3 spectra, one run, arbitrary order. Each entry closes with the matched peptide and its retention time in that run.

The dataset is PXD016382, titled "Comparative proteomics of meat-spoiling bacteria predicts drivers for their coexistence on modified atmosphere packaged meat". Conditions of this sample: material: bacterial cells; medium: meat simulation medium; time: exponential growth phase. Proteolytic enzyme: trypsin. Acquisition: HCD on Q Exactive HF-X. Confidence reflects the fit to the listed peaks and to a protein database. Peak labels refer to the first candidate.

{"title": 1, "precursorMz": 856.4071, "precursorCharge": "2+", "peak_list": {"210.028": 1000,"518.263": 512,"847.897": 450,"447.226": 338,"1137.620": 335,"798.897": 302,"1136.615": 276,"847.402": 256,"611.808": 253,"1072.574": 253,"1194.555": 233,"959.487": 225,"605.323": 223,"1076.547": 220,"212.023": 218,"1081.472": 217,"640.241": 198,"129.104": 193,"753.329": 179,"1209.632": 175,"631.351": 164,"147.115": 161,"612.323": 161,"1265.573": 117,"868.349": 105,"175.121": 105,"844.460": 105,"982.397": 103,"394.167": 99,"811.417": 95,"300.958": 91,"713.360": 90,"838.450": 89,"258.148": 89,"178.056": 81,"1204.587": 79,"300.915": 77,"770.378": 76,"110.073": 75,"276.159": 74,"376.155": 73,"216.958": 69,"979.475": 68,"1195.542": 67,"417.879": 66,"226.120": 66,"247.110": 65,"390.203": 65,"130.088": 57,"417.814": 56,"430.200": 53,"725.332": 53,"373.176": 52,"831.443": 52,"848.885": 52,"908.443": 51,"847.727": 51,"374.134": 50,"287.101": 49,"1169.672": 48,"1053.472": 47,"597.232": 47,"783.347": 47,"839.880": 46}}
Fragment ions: {"y1 +K": 147.115, "y2 +E": 276.159, "y3 +N": 390.203, "y4 +G": 447.226, "y5 +A": 518.263, "y6 +I": 631.351, "y8 +NV": 844.460, "y9 +D": 959.487, "y10 +L": 1072.574, "y11 +H": 1209.632, "y11++": 605.323, "y13++ +SE": 713.360, "y14++ +N": 770.378, "y15++ +G": 798.897, "b3 +N[Deamidated]GN": 287.101, "b4 +S": 374.134, "b6 +EH": 640.241, "b7 +L": 753.329, "b8 +D": 868.349, "b9 +N": 982.397, "b10 +V": 1081.472, "b11 +I": 1194.555, "b12 +A": 1265.573, "b15++ +GNE": 783.347, "y1-H2O": 129.104, "y1-NH3": 130.088, "y2-H2O": 258.148, "y3-NH3": 373.176, "y4-NH3": 430.200, "a7": 725.332, "a10": 1053.472, "precursor-H2O++": 847.402, "precursor-NH3++": 847.897, "Imm-H": 110.073}
Rank 1: N[Deamidated]GNSEHLDNVIAGNEK - 0.99
Recorded at 36.7 min

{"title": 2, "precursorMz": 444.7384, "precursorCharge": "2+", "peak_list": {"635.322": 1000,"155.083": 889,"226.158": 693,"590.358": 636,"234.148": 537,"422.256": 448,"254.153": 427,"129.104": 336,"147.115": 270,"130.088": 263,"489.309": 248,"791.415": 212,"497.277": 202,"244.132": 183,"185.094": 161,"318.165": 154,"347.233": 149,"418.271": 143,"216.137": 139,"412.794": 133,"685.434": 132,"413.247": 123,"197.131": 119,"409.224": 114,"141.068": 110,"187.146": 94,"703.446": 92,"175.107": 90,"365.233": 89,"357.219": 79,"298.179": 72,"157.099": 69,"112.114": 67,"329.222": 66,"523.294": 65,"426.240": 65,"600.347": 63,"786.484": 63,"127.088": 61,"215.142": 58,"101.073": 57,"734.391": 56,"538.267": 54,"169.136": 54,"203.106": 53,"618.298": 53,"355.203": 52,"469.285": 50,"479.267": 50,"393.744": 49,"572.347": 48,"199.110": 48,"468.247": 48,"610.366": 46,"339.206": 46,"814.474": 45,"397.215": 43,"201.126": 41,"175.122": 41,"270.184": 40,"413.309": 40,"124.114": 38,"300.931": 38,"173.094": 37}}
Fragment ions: {"y1 +R": 175.122, "y3 +SF": 409.224, "y4 +E": 538.267, "y5 +P": 635.322, "y5++": 318.165, "y6 +V": 734.391, "y7 +G": 791.415, "b2 +PG": 155.083, "b3 +V": 254.153, "y5-NH3": 618.298, "a2": 127.088, "a3": 226.158}
Rank 1: PGVPESFR - 0.99
Recorded at 36.3 min

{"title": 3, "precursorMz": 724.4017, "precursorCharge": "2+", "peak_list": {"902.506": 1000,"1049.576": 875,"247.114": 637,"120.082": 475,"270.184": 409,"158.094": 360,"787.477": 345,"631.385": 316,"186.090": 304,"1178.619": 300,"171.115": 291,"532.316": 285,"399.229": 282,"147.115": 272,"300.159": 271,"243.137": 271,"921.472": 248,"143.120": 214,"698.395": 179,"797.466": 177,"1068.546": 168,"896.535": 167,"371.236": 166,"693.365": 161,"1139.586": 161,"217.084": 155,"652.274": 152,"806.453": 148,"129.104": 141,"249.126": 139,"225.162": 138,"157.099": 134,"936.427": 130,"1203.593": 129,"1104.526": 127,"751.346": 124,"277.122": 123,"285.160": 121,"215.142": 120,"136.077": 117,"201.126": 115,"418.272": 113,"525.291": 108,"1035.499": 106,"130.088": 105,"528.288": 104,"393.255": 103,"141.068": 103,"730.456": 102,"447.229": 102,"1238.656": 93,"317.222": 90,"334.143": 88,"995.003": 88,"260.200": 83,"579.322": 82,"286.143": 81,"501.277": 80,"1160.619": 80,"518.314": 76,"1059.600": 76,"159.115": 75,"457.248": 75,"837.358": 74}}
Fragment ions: {"y1 +K": 147.115, "y2 +L": 260.200, "y4 +SA": 418.272, "y5 +N": 532.316, "y6 +V": 631.385, "y7 +V": 730.456, "y8 +G": 787.477, "y9 +N[Deamidated]": 902.506, "y10 +F": 1049.576, "y10++": 525.291, "y11 +E": 1178.619, "b2 +VG": 157.099, "b3 +L": 270.184, "b4 +E": 399.229, "y1-NH3": 130.088, "y11-H2O": 1160.619, "b5-H2O": 528.288, "a2": 129.104, "a4": 371.236, "GL-CO internal": 143.120, "GL internal": 171.115, "LE-CO internal": 215.142, "LE internal": 243.137, "EF-CO internal": 249.126, "EF internal": 277.122, "GLE internal": 300.159, "GLEF internal": 447.229, "Imm-F": 120.082}
Rank 1: VGLEFN[Deamidated]GVVNSALK - 0.99
Recorded at 54.1 min